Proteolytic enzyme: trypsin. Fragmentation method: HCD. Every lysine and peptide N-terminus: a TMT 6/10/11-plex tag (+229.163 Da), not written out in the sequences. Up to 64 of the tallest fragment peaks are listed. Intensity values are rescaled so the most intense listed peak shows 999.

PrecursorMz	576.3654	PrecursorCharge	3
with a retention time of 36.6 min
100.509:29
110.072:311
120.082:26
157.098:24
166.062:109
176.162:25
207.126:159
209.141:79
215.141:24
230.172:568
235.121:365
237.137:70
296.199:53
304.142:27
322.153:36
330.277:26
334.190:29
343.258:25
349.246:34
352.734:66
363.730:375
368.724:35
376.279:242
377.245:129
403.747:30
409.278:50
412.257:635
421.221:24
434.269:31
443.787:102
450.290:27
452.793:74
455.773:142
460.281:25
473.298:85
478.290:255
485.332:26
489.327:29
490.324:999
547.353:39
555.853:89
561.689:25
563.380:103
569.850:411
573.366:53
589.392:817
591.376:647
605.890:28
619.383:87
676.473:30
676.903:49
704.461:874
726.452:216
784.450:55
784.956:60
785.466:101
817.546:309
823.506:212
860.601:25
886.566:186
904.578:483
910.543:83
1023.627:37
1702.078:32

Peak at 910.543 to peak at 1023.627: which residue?
The gap amounts to 113.084; the matching residue is leucine or isoleucine (L/I) at residue mass 113.084.

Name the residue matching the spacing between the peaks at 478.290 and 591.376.
With a residue mass of 113.084, leucine or isoleucine (L/I) matches the gap of 113.086.

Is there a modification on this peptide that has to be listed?
No reportable modification.

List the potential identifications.
1. FTILISPHVNK, probability 0.99

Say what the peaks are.
immonium H 110.072
immonium F 120.082
int. PH-CO 207.126
int. HV-CO 209.141
int. TI 215.141
tag ion 230.172
int. PH 235.121
int. HV 237.137
int. SPH-H2O 304.142
int. SPH 322.153
int. PHV 334.190
a1 349.246
y4++ 363.730
y1 376.279
b1 377.245
y5-NH3++ 403.747
y5++ 412.257
int. SPHV 421.221
y6++ 455.773
b2-H2O 460.281
y2-NH3 473.298
b2 478.290
y2 490.324
a3 563.380
b8++ 569.850
b3-H2O 573.366
y3 589.392
b3 591.376
b9++ 619.383
b4 704.461
y4 726.452
b5 817.546
y5 823.506
b6-H2O 886.566
b6 904.578
y6 910.543
y7 1023.627